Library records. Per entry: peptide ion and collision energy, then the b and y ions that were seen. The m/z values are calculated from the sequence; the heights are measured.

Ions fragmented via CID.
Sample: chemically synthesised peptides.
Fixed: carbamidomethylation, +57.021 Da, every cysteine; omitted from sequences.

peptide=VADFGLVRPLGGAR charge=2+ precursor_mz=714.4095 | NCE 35
246.156 | 2 [y2]
286.140 | 11 [b3]
303.178 | 3 [y3]
360.199 | 7 [y4]
363.722 | 3 [y7++]
413.256 | 9 [y8++]
433.208 | 5 [b4]
469.798 | 4 [y9++]
473.283 | 5 [y5]
478.272 | 1 [b9++]
490.230 | 7 [b5]
498.309 | 14 [y10++]
563.324 | 32 [b11++]
570.336 | 99 [y6]
571.843 | 999 [y11++]
591.835 | 3 [b12++]
603.314 | 14 [b6]
627.354 | 12 [b13++]
629.357 | 49 [y12++]
664.875 | 8 [y13++]
702.382 | 8 [b7]
726.437 | 2 [y7]
825.505 | 4 [y8]
858.483 | 35 [b8]
938.589 | 2 [y9]
955.536 | 3 [b9]
995.611 | 2 [y10]
1068.620 | 8 [b10]
1125.641 | 16 [b11]
1142.679 | 1 [y11]
1182.663 | 5 [b12]
1253.700 | 29 [b13]
1257.706 | 1 [y12]

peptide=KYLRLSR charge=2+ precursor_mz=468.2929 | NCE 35
175.119 | 612 [y1]
262.151 | 161 [y2]
266.172 | 127 [y4++]
281.179 | 78 [b4++]
292.166 | 83 [b2]
375.235 | 326 [y3]
381.237 | 258 [b6++]
404.245 | 999 [y6++]
405.250 | 377 [b3]
531.336 | 185 [y4]
561.351 | 334 [b4]
644.420 | 173 [y5]
674.435 | 737 [b5]
761.467 | 355 [b6]
807.484 | 190 [y6]

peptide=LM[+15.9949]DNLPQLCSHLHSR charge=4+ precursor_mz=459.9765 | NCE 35
171.436 | 2 [y4+++]
175.119 | 5 [y1]
200.109 | 5 [y3++]
217.122 | 4 [y5+++]
256.651 | 2 [y4++]
261.127 | 8 [b2]
262.151 | 5 [y2]
299.477 | 6 [y7+++]
325.180 | 1 [y5++]
337.171 | 35 [y8+++]
368.696 | 20 [y6++]
376.154 | 4 [b3]
399.210 | 8 [y3]
412.208 | 999 [y10+++]
448.711 | 161 [y7++]
449.903 | 20 [y11+++]
487.918 | 3 [y12+++]
490.197 | 226 [b4]
505.253 | 273 [y8++]
512.294 | 7 [y4]
526.260 | 20 [y13+++]
569.283 | 225 [y9++]
575.272 | 40 [y14+++]
603.281 | 306 [b5]
617.809 | 625 [y10++]
649.353 | 2 [y5]
674.351 | 4 [y11++]
700.333 | 11 [b6]
731.373 | 1 [y12++]
736.385 | 2 [y6]
828.392 | 34 [b7]
831.890 | 1 [b14++]
896.416 | 1 [y7]
941.476 | 2 [b8]
1009.500 | 2 [y8]
1137.558 | 1 [y9]

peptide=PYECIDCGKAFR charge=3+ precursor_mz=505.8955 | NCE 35
175.119 | 16 [y1]
197.116 | 2 [y3++]
261.123 | 142 [b2]
261.163 | 142 [y4++]
322.187 | 31 [y2]
369.689 | 460 [y6++]
390.166 | 80 [b3]
393.224 | 120 [y3]
427.203 | 60 [y7++]
483.745 | 94 [y8++]
521.319 | 25 [y4]
550.197 | 45 [b4]
562.231 | 2 [b9++]
563.760 | 237 [y9++]
578.341 | 69 [y5]
628.282 | 999 [y10++]
663.281 | 26 [b5]
671.284 | 7 [b11++]
709.813 | 832 [y11++]
738.372 | 78 [y6]
778.308 | 127 [b6]
853.398 | 72 [y7]
938.338 | 3 [b7]
966.483 | 26 [y8]
995.360 | 4 [b8]
1123.455 | 1 [b9]
1126.513 | 7 [y9]
1194.492 | 1 [b10]
1255.556 | 1 [y10]

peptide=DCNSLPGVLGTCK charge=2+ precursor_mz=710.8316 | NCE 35
276.065 | 28 [b2]
307.143 | 16 [y2]
339.186 | 5 [y6++]
390.108 | 20 [b3]
408.191 | 9 [y3]
416.223 | 3 [y8++]
465.213 | 83 [y4]
477.140 | 54 [b4]
516.281 | 2 [y10++]
573.303 | 116 [y11++]
578.297 | 120 [y5]
590.224 | 234 [b5]
653.318 | 18 [y12++]
677.365 | 23 [y6]
687.277 | 14 [b6]
734.387 | 20 [y7]
744.298 | 4 [b7]
831.439 | 999 [y8]
843.367 | 73 [b8]
944.523 | 77 [y9]
956.451 | 56 [b9]
1013.472 | 15 [b10]
1031.555 | 38 [y10]
1114.520 | 12 [b11]
1145.598 | 46 [y11]
1274.550 | 7 [b12]

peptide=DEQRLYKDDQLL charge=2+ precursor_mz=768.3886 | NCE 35
245.077 | 21 [b2]
245.186 | 21 [y2]
366.200 | 21 [y6++]
373.135 | 60 [b3]
373.245 | 60 [y3]
403.196 | 4 [b6++]
467.243 | 31 [b7++]
488.271 | 39 [y4]
504.274 | 17 [y8++]
529.237 | 150 [b4]
582.270 | 215 [b9++]
582.325 | 215 [y9++]
603.298 | 66 [y5]
642.321 | 256 [b5]
646.299 | 462 [b10++]
646.354 | 462 [y10++]
702.841 | 420 [b11++]
710.875 | 851 [y11++]
731.393 | 224 [y6]
805.384 | 999 [b6]
894.457 | 71 [y7]
933.479 | 459 [b7]
1007.541 | 55 [y8]
1048.506 | 286 [b8]
1163.533 | 406 [b9]
1163.642 | 406 [y9]
1291.591 | 25 [b10]
1291.700 | 25 [y10]
1404.675 | 2 [b11]

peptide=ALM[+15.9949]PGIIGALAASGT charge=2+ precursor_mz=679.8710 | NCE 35
264.119 | 12 [y3]
332.164 | 108 [b3]
335.156 | 30 [y4]
406.193 | 69 [y5]
429.217 | 2 [b4]
486.238 | 9 [b5]
519.277 | 74 [y6]
590.314 | 11 [y7]
599.322 | 924 [b6]
647.336 | 205 [y8]
712.406 | 261 [b7]
760.420 | 999 [y9]
769.428 | 20 [b8]
840.465 | 88 [b9]
873.504 | 11 [y10]
930.525 | 3 [y11]
953.549 | 178 [b10]
1024.586 | 87 [b11]
1027.578 | 207 [y12]
1095.623 | 98 [b12]
1174.614 | 4 [y13]
1182.655 | 18 [b13]
1239.677 | 5 [b14]

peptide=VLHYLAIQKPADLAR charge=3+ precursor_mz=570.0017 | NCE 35
175.119 | 28 [y1]
180.124 | 5 [y3++]
213.160 | 29 [b2]
246.156 | 18 [y2]
257.145 | 14 [b4++]
273.156 | 17 [y5++]
313.687 | 13 [b5++]
321.682 | 136 [y6++]
349.205 | 14 [b6++]
350.219 | 179 [b3]
359.240 | 185 [y3]
385.730 | 166 [y7++]
469.777 | 92 [b8++]
474.267 | 120 [y4]
506.301 | 123 [y9++]
513.282 | 229 [b4]
533.824 | 154 [b9++]
541.819 | 211 [y10++]
545.304 | 81 [y5]
582.350 | 23 [b10++]
598.362 | 643 [y11++]
617.869 | 24 [b11++]
626.366 | 129 [b5]
642.357 | 999 [y6]
675.382 | 120 [b12++]
679.893 | 939 [y12++]
697.403 | 194 [b6]
731.924 | 31 [b13++]
748.423 | 845 [y13++]
767.443 | 56 [b14++]
770.452 | 94 [y7]
804.965 | 37 [y14++]
810.487 | 159 [b7]
898.510 | 83 [y8]
938.546 | 270 [b8]
1011.595 | 35 [y9]
1066.641 | 31 [b9]
1195.716 | 3 [y11]
1234.731 | 6 [b11]
1358.779 | 3 [y12]

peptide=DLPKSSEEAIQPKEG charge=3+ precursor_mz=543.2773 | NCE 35
167.092 | 5 [y3++]
205.082 | 41 [y2]
229.118 | 126 [b2]
271.153 | 71 [b5++]
279.648 | 48 [y5++]
314.669 | 21 [b6++]
326.171 | 7 [b3]
333.177 | 53 [y3]
336.190 | 127 [y6++]
379.190 | 4 [b7++]
430.230 | 999 [y4]
436.230 | 23 [y8++]
443.711 | 55 [b8++]
454.266 | 39 [b4]
479.230 | 537 [b9++]
500.751 | 20 [y9++]
535.772 | 62 [b10++]
558.288 | 477 [y5]
587.783 | 13 [y11++]
599.801 | 868 [b11++]
628.330 | 26 [b6]
648.328 | 11 [b12++]
671.372 | 145 [y6]
700.357 | 666 [y13++]
712.375 | 362 [b13++]
742.409 | 41 [y7]
757.373 | 33 [b7]
776.896 | 327 [b14++]
871.452 | 8 [y8]
886.415 | 80 [b8]
957.452 | 508 [b9]
1000.495 | 1 [y9]
1070.536 | 59 [b10]
1087.527 | 1 [y10]
1198.595 | 24 [b11]

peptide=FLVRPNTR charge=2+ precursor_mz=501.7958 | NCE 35
175.119 | 140 [y1]
244.135 | 26 [y4++]
261.160 | 375 [b2]
276.167 | 58 [y2]
307.195 | 5 [b5++]
322.185 | 39 [y5++]
360.228 | 43 [b3]
364.216 | 15 [b6++]
371.720 | 171 [y6++]
390.210 | 30 [y3]
414.740 | 35 [b7++]
428.262 | 83 [y7++]
487.262 | 999 [y4]
516.329 | 244 [b4]
613.382 | 23 [b5]
643.363 | 35 [y5]
727.425 | 119 [b6]
742.432 | 58 [y6]
828.473 | 235 [b7]
855.516 | 18 [y7]

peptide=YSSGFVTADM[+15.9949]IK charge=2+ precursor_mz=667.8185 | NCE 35
251.103 | 83 [b2]
260.197 | 21 [y2]
338.135 | 14 [b3]
395.156 | 48 [b4]
397.210 | 13 [y7++]
407.232 | 66 [y3]
470.744 | 18 [y8++]
499.255 | 126 [y9++]
522.259 | 188 [y4]
542.225 | 255 [b5]
586.287 | 46 [y11++]
593.296 | 299 [y5]
641.293 | 245 [b6]
694.344 | 999 [y6]
742.341 | 70 [b7]
793.412 | 884 [y7]
813.378 | 53 [b8]
928.405 | 55 [b9]
940.481 | 169 [y8]
997.502 | 190 [y9]
1075.440 | 37 [b10]
1084.534 | 355 [y10]
1171.566 | 59 [y11]
1188.524 | 75 [b11]

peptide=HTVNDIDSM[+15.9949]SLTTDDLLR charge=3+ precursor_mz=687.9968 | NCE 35
239.114 | 9 [b2]
284.130 | 3 [b5++]
288.203 | 103 [y2]
316.174 | 3 [y5++]
338.182 | 7 [b3]
340.672 | 12 [b6++]
398.185 | 13 [b7++]
401.287 | 57 [y3]
417.222 | 61 [y7++]
441.701 | 15 [b8++]
452.225 | 22 [b4]
473.764 | 27 [y8++]
515.219 | 45 [b9++]
516.314 | 84 [y4]
517.280 | 40 [y9++]
558.735 | 145 [b10++]
567.252 | 47 [b5]
590.798 | 29 [y10++]
615.277 | 290 [b11++]
631.341 | 282 [y5]
634.314 | 91 [y11++]
665.801 | 496 [b12++]
680.336 | 107 [b6]
691.827 | 1 [y12++]
716.325 | 48 [b13++]
732.389 | 417 [y6]
748.369 | 12 [y13++]
773.838 | 78 [b14++]
795.363 | 135 [b7]
805.883 | 11 [y14++]
831.352 | 71 [b15++]
833.436 | 999 [y7]
862.904 | 11 [y15++]
882.395 | 47 [b8]
887.894 | 326 [b16++]
912.438 | 11 [y16++]
944.436 | 611 [b17++]
946.520 | 89 [y8]
962.962 | 9 [y17++]
1029.431 | 86 [b9]
1033.552 | 68 [y9]
1116.463 | 65 [b10]
1180.588 | 8 [y10]
1229.547 | 41 [b11]
1267.620 | 4 [y11]
1330.594 | 7 [b12]
1382.647 | 5 [y12]
1610.758 | 2 [y14]